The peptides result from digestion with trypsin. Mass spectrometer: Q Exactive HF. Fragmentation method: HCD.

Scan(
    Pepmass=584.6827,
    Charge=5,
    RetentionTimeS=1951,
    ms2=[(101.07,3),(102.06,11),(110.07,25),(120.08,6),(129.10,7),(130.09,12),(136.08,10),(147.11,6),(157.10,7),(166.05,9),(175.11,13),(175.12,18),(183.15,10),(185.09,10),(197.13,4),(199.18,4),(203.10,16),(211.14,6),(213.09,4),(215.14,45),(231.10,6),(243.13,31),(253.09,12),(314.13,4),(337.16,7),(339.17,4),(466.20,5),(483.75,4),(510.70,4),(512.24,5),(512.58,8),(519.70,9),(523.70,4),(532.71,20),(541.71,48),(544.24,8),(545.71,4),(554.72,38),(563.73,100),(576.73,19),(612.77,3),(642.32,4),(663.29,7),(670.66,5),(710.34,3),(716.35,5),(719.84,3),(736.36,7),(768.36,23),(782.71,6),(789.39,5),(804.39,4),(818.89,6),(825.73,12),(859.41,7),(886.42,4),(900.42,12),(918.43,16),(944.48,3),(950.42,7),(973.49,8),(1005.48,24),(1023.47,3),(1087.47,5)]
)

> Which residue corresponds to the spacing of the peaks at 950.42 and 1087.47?
Spacing 137.05 -> histidine (H), residue mass 137.06.

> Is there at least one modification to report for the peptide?
Yes, the following: oxidation on M20.

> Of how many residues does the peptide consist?
The peptide is 25 residues long.

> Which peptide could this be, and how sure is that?
LETTEAQHPIYTPLTHHGEM[+15.9949]TGHFR
How sure: very high, 99%

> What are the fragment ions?
- y1+, 175.12
- y8+, 950.42
- y9+, 1087.47
- y9++, 544.24
- y10++, 612.77
- y11++, 663.29
- y12++, 719.84
- y13++, 768.36
- y13+++, 512.58
- y14++, 818.89
- y15++, 900.42
- y17++, 1005.48
- y17+++, 670.66
- y18+++, 716.35
- y20+++, 782.71
- y21+++, 825.73
- y22+++, 859.41
- b2+, 243.13
- b11++, 642.32
- y8-CH4SO+, 886.42
- y9-CH4SO+, 1023.47
- y9-CH4SO++, 512.24
- y13-CH4SO++, 736.36
- y17-CH4SO++, 973.49
- b14-NH3++, 789.39
- a2+, 215.14
- int(AQH), 337.16
- int(EAQH), 466.20
- imm Q, 101.07
- imm E, 102.06
- imm H, 110.07
- imm F, 120.08
- imm Y, 136.08

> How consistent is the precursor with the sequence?
From the calculated m/z, 584.6827, an error of 0.0 ppm follows.

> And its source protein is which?
Phosphatidylinositol 3,4,5-trisphosphate 5-phosphatase 1 (Inpp5d, Q9ES52), residues 827 to 851.